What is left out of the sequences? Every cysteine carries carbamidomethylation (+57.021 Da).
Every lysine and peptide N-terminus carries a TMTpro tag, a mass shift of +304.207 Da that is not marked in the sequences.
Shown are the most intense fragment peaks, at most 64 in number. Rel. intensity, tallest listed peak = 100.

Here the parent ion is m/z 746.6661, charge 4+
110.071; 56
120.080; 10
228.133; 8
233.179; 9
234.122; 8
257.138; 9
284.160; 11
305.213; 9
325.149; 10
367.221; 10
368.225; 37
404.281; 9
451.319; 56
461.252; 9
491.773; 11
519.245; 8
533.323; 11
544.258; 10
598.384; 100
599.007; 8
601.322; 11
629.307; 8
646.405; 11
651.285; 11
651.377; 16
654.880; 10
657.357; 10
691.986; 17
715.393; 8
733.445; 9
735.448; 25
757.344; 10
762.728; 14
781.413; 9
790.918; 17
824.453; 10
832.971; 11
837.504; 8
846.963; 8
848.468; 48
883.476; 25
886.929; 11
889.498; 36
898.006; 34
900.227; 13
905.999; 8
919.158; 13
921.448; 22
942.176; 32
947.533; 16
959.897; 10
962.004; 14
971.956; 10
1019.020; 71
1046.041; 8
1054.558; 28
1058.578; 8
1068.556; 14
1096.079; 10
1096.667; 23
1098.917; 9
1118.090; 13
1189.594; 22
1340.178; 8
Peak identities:
110.071 Imm-H
120.080 Imm-F
228.133 int(VQ)
305.213 tag ion
368.225 y3 2+
404.281 b1
451.319 y1
533.323 b2
598.384 y2
599.007 y13 3+
646.405 b3
657.357 y8 2+
733.445 b4
735.448 y3
848.468 b5
889.498 y13-NH3 2+
898.006 y13 2+
947.533 b6
1058.578 b7-NH3
Rank 1: VELSDVQNPAISITENVLHFK with a sodium ion in place of a proton (+21.982 Da); the site is not settled - 0.90
From protein: Very-long-chain (3R)-3-hydroxyacyl-CoA dehydratase 3 (HACD3, Q9P035); Residues: 23-43

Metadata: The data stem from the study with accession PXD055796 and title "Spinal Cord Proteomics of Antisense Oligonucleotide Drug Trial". The sample material stems from Homo sapiens. The sample: run type: fraction series; material: spinal cord tissue; extract: high-pH reversed-phase peptide fraction; fraction: 05. The enzyme used for digestion was trypsin. The spectra come from Orbitrap Astral, and fragmentation was by HCD.